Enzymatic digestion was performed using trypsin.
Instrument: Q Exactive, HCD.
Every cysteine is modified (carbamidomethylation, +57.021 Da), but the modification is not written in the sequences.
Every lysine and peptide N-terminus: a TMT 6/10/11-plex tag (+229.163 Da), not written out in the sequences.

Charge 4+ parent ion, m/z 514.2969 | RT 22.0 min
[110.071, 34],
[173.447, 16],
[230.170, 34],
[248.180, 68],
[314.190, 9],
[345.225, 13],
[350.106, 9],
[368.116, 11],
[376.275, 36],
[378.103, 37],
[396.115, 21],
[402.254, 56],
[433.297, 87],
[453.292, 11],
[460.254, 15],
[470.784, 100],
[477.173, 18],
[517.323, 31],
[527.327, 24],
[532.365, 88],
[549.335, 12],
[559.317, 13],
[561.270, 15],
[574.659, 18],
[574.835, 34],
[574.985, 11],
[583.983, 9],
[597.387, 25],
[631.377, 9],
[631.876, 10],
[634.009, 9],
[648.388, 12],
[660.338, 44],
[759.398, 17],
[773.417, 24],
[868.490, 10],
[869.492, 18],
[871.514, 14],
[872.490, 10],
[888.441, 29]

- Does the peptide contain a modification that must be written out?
  No, none to report.

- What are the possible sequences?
  TKDHIIEAEVDAVR
Confidence: 99%

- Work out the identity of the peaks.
  345.225 = y3+, 460.254 = y4+, 559.317 = y5+, 759.398 = y7+, 888.441 = y8+, 402.254 = b3++, 470.784 = b4++, 314.190 = b4+++, 527.327 = b5++, 648.388 = b7++, 110.071 = immonium H, 230.170 = cleaved tag

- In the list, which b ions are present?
  b3, b4, b5 and b7.